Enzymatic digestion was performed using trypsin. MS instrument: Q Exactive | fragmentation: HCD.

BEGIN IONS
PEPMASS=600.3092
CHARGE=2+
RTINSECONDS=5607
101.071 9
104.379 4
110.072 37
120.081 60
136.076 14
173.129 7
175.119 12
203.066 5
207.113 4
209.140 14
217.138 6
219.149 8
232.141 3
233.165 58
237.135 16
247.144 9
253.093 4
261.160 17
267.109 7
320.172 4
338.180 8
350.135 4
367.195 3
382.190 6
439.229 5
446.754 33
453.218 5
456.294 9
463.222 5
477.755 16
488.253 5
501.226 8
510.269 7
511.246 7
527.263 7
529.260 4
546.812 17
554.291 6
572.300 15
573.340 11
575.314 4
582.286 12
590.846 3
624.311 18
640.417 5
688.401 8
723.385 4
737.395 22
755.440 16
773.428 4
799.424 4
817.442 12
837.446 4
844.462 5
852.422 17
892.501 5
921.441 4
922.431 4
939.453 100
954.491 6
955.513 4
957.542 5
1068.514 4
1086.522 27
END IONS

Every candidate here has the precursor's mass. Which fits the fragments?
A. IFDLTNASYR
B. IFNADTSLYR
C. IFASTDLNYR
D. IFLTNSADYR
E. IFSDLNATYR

E = IFSDLNATYR. Matched ions (b and y): 5 for A, 6 for B, 5 for C, 6 for D and 11 for E.

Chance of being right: 0.99
Fragment ions:
120.081 imm F
136.076 imm Y
175.119 y1
203.066 internal SD
233.165 a2
261.160 b2
320.172 y2-H2O
338.180 y2
350.135 internal FSD
439.229 y3
463.222 b4
510.269 y4
624.311 y5
737.395 y6
852.422 y7
921.441 y8-H2O
922.431 y8-NH3
939.453 y8
1068.514 y9-H2O
1086.522 y9